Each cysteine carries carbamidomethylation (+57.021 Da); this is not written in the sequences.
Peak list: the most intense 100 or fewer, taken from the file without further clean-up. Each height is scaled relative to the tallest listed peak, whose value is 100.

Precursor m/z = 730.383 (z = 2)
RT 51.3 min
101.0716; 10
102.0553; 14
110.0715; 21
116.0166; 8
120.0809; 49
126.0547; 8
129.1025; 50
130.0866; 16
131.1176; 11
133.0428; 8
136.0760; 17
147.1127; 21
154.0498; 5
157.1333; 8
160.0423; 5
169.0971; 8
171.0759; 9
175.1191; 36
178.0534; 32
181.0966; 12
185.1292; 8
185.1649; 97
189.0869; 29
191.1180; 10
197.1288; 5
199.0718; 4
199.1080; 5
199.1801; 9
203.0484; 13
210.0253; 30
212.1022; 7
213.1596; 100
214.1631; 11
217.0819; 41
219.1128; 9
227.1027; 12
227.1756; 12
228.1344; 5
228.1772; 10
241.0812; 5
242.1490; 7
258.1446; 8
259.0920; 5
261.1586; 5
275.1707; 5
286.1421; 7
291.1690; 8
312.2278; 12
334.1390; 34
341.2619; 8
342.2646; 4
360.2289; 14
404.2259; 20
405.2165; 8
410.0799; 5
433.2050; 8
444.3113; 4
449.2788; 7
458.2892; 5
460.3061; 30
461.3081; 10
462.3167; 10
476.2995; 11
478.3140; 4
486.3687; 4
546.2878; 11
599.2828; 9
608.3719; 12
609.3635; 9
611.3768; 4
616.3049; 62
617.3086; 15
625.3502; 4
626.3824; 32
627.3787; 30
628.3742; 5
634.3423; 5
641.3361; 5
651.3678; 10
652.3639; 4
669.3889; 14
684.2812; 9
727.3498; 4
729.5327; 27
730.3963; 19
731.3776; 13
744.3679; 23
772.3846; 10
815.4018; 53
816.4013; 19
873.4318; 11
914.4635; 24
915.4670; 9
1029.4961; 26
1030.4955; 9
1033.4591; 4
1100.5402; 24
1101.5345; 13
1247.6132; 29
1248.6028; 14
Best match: VIFADVAQPDQTR
Confidence in the match: high, 99%
Elemental formula: C64H102N18O21 | Monoisotopic mass: 1458.7467 Da | Share of listed intensity explained: 46% | Organism: Homo sapiens | Observed mass: 1458.751 Da
Identified fragments: Imm-Q = 101.0716, Imm-F = 120.0809, y1 = 175.1191, a2 = 185.1649, internal FA-CO = 191.1180, b2 = 213.1596, b2 isotope = 214.1631, internal FA = 219.1128, internal IF = 261.1586, internal ADV = 286.1421, internal FAD = 334.1390, b3 = 360.2289, y3 = 404.2259, b5 = 546.2878, y5-NH3 = 599.2828, y5 = 616.3049, y5 isotope = 617.3086, y6 = 744.3679, y7 = 815.4018, y7 isotope = 816.4013, y8 = 914.4635, y8 isotope = 915.4670, y9 = 1029.4961, y9 isotope = 1030.4955, y10 = 1100.5402, y10 isotope = 1101.5345, y11 = 1247.6132

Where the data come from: The sample analysed here came from Homo sapiens. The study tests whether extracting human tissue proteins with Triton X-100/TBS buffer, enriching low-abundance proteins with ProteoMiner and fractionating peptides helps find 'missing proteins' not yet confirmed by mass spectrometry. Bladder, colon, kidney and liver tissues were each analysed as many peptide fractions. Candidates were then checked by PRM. The sample: material: colon tissue; method: LC-MS/MS, Q Exactive HF. Spectra were acquired by HCD fragmentation.